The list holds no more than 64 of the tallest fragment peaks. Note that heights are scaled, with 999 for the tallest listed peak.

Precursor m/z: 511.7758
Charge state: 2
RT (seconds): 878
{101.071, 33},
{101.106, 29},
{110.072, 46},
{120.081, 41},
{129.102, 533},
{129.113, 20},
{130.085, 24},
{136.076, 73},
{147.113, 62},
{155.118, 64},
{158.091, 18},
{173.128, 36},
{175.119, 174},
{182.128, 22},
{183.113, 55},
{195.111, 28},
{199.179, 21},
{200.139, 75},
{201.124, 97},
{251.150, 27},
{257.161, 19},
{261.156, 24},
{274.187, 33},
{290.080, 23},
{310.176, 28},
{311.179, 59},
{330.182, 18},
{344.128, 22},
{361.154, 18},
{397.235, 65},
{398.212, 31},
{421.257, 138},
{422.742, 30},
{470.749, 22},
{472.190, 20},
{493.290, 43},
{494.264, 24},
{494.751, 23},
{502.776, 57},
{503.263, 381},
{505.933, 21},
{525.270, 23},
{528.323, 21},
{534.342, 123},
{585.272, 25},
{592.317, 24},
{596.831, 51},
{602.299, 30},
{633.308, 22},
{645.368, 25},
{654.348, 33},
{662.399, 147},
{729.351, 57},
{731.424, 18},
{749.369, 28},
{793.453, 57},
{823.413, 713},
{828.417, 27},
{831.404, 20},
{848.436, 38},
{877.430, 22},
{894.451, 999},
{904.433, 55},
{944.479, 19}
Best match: KAC[Carbamidomethyl]Q[Deamidated]IFVR (prob. 0.70)
Fragment annotation: 894.451 (y7), 823.413 (y6), 503.263 (parent-NH3++), 175.119 (y1), 421.257 (y3), 534.342 (y4), 200.139 (b2), 502.776 (parent-H2O++), 183.113 (b2-NH3), 120.081 (immonium F), 848.436 (b7), 274.187 (y2), 602.299 (b5), 101.106 (a1), 749.369 (b6), 585.272 (b5-NH3), 290.080 (internal-C[Carbamidomethyl]Q[Deamidated]), 877.430 (y7-NH3), 182.128 (b2-H2O), 831.404 (b7-NH3), 472.190 (b4-NH3), 129.113 (immonium R), 257.161 (y2-NH3), 158.091 (y1-NH3)

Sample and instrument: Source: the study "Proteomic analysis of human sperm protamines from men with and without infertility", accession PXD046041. The sample was prepared from Homo sapiens. The sample: material: sperm; extract: acid-extracted protamines, gel bands of protamine 1 and 2. Digested with trypsin. Spectra from Orbitrap Fusion Lumos.